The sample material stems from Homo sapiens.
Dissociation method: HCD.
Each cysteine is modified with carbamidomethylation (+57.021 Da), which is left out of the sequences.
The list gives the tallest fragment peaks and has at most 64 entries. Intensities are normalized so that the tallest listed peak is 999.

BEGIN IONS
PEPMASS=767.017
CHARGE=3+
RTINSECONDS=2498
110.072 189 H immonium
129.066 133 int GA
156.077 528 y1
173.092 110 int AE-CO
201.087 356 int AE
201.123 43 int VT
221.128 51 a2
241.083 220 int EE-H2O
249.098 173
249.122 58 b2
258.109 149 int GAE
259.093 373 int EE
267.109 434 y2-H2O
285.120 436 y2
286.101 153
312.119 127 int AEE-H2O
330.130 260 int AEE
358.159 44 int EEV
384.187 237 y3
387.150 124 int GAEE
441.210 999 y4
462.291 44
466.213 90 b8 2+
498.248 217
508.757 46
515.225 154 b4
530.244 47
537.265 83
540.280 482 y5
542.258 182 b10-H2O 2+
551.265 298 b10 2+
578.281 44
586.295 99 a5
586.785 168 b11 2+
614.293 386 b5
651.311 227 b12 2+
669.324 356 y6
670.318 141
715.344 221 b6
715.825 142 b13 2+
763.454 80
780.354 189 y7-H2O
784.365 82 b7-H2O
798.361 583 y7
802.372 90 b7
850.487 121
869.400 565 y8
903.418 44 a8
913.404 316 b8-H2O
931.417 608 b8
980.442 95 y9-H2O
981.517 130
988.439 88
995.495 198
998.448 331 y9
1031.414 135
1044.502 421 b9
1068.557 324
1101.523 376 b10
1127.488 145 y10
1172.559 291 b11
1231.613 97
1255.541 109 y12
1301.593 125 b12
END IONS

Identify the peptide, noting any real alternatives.
TFEHVTSEIGAEEAEEVGVEH [firm]

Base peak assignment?
At m/z 441.210: y4, corresponding to the last 4 residues (GVEH), charge 1+.